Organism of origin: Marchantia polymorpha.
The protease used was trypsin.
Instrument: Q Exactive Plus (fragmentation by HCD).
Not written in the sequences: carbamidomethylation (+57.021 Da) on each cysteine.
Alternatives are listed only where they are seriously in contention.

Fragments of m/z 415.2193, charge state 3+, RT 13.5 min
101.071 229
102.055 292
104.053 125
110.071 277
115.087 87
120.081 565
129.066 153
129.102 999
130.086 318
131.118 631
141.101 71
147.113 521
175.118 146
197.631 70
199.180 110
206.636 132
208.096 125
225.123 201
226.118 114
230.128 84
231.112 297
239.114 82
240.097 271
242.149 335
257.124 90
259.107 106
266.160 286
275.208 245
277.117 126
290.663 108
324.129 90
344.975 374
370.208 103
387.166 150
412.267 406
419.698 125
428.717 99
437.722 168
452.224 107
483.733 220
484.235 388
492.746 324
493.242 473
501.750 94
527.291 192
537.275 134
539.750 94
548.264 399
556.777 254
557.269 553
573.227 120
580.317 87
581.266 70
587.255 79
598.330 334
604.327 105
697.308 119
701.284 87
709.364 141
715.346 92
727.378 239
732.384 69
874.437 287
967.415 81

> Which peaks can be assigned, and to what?
101.071 imm. Q, 102.055 imm. E, 110.071 imm. H, 120.081 imm. F, 129.102 y1-H2O, 130.086 y1-NH3, 147.113 y1, 206.636 y3^2, 225.123 b2-NH3, 242.149 b2, 257.124 QQ internal, 259.107 FE-H2O internal, 266.160 HK internal, 275.208 y2, 277.117 FE internal, 290.663 y5-H2O^2, 324.129 ADH internal, 370.208 b3, 412.267 y3, 428.717 y7-H2O^2, 437.722 y7^2, 452.224 ADHK internal, 492.746 y8-H2O^2, 493.242 y8-NH3^2, 501.750 y8^2, 527.291 y4, 556.777 y9-H2O^2, 557.269 y9-NH3^2, 580.317 y5-H2O, 598.330 y5, 709.364 y6-H2O, 727.378 y6, 874.437 y7

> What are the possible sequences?
LQQFEADHKK
Estimated confidence: very high

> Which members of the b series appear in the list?
b2 and b3.

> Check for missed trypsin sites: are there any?
Missed after K9; count 1.

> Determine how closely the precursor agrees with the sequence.
Taking 415.2192 as the calculated m/z, the error equals +0.3 ppm.